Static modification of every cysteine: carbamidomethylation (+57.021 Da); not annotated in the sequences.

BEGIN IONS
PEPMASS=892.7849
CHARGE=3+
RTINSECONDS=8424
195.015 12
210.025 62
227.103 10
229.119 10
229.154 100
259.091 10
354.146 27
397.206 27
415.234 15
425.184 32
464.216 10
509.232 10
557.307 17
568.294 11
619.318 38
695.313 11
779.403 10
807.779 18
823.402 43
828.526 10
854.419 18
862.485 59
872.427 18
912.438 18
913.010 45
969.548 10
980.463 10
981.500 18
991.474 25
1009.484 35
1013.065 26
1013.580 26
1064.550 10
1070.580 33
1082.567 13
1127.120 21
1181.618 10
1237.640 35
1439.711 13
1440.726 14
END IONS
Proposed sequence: EWKLWEPLVEEPPADQWKWPI - 90%
Modified residues: none | Calculated monoisotopic mass: 2675.3424 Da | Error: -3.6 ppm | Intensity explained: 35% | Source protein: NADH dehydrogenase [ubiquinone] 1 alpha subcomplex subunit 5 (NDUFA5, Q16718) | Location: 96-116 | Precursor neutral mass: 2675.333 Da | Order not fixed by the main ion series: E1-L4, W5-E6, P7-L8, P12-K18, P20-I21
Annotated peaks: 229.15 = y2, 619.32 = y10²⁺, 1237.64 = y10, 872.43 = b6, 854.42 = b6-H2O, 557.31 = b4, 415.23 = y3, 1440.73 = b11 iso1, 1082.57 = b8, 1439.71 = b11, 695.31 = internal PPADQW, 568.29 = internal PLVEE, 1181.62 = b9, 509.23 = internal PPADQ, 1064.55 = b8-H2O

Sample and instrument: Organisms in this study: Homo sapiens and Mus musculus. Cleavage enzyme: trypsin. The measurements were made on Q Exactive.